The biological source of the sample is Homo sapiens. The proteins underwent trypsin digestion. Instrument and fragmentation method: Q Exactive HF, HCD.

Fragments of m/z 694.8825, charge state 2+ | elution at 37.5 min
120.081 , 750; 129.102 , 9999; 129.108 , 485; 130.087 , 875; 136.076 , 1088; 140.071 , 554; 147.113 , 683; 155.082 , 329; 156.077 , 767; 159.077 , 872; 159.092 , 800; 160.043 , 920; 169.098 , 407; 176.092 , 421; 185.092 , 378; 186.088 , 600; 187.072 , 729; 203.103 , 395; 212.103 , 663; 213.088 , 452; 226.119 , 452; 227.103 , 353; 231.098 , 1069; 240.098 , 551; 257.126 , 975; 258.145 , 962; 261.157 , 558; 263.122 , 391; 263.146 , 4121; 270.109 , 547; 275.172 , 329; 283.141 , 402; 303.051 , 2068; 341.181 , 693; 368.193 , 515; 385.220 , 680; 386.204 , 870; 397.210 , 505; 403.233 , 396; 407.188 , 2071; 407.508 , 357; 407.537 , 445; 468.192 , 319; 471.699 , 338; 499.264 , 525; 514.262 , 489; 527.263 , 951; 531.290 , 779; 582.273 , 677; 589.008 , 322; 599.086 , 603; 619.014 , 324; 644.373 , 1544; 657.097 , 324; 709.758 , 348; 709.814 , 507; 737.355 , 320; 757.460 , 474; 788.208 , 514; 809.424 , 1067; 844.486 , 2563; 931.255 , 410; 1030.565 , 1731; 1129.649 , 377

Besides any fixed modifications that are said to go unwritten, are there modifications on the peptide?
No, none.

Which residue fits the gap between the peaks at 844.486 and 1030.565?
The spacing of 186.079 matches tryptophan (W), whose residue mass is 186.079.

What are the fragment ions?
m/z 147.11: y1
m/z 275.17: y2
m/z 403.23: y3
m/z 531.29: y4
m/z 644.37: y5
m/z 757.46: y6
m/z 844.49: y7
m/z 1030.57: y8
m/z 231.10: b2
m/z 129.10: y1-H2O
m/z 130.09: y1-NH3
m/z 258.15: y2-NH3
m/z 385.22: y3-H2O
m/z 386.20: y3-NH3
m/z 514.26: y4-NH3
m/z 213.09: b2-H2O
m/z 341.18: b3-H2O
m/z 527.26: b4-H2O
m/z 203.10: a2
m/z 159.09: W immonium

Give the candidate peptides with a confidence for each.
  ETKWSLLQQQK 99%